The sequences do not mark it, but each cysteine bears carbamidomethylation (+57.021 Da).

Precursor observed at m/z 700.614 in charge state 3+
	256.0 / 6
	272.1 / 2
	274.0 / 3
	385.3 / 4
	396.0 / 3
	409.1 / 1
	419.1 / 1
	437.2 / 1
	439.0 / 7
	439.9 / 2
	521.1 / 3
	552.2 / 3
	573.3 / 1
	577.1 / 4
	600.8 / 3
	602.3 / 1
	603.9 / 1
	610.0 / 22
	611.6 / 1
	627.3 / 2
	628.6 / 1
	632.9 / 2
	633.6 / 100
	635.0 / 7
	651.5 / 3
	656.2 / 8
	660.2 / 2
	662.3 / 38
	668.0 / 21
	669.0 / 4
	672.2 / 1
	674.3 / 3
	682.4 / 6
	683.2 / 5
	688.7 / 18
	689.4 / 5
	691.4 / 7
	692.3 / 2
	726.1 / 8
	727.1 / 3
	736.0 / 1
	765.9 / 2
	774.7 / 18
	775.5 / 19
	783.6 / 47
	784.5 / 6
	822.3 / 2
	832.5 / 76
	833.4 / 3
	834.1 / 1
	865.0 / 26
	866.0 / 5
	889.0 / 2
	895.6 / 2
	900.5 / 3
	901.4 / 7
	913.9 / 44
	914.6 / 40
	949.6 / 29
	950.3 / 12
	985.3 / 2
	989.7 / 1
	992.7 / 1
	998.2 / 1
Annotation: y2 = 272.1, y12^2 = 774.7, y13^2 = 832.5, y14^2 = 913.9, y14^3 = 610.0, y15^2 = 949.6, y16^3 = 662.3, b3 = 274.0, b5 = 552.2, y12-H3PO4^2 = 726.1, y13-H3PO4^2 = 783.6, y14-H3PO4^2 = 865.0, y15-H3PO4^2 = 900.5, b3-H2O = 256.0, y10^2 or y15^3 = 633.6, prec-H3PO4^3 = 668.0
Proposed peptides:
- DSAYDS[+79.9663]DPEYSSFQRPR (confidence 99%)
Elemental formula: C86H123N24O36P
Organism: Mus musculus
Neutral mass: 2098.820 Da
Order taken from the database: S6-R15, P16-R17

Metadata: Biological source: Mus musculus. Enzyme: trypsin. The mass spectrometer used was LTQ Orbitrap, with CID as the fragmentation method. Low-resolution MS/MS; allow 0.5 m/z on fragment masses.